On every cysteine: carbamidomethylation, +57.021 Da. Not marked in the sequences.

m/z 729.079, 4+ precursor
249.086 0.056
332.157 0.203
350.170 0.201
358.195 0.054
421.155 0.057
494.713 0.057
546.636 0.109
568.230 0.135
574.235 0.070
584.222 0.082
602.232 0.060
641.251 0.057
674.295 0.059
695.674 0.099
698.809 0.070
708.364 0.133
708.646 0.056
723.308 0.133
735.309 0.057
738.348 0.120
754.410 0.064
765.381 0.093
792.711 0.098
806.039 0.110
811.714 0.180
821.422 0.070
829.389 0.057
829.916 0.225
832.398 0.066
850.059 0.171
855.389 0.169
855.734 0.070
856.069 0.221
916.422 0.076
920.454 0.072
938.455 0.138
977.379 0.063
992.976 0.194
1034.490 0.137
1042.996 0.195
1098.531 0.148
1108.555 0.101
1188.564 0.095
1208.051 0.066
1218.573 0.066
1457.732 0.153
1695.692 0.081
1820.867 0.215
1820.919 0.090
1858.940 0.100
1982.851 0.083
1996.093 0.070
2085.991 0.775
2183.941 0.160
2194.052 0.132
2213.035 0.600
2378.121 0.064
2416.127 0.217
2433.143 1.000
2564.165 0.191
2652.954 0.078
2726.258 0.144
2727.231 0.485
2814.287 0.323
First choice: VSYMGYQTYYEEYKGLTENKDFGK
Probability: 90%
Share of listed intensity explained: 53%
Fragment annotation:
332.157,b3-H2O
350.170,b3
695.674,y17+++
708.364,y6
738.348,y18+++
792.711,y19+++
811.714,y20+++
855.389,y21+++
920.454,y8-H2O
938.455,y8
1034.490,y17-NH3++
1042.996,y17++
1098.531,y18-NH3++
1108.555,y10
1188.564,y19++
1208.051,y20-H2O++
1820.867,y15
2213.035,y18
2416.127,y20-NH3
2433.143,y20
2564.165,y21
2727.231,y22
2814.287,y23

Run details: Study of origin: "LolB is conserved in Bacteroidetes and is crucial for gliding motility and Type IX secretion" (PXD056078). Biological source: Flavobacterium johnsoniae. enzyme=trypsin. Measured on timsTOF Pro.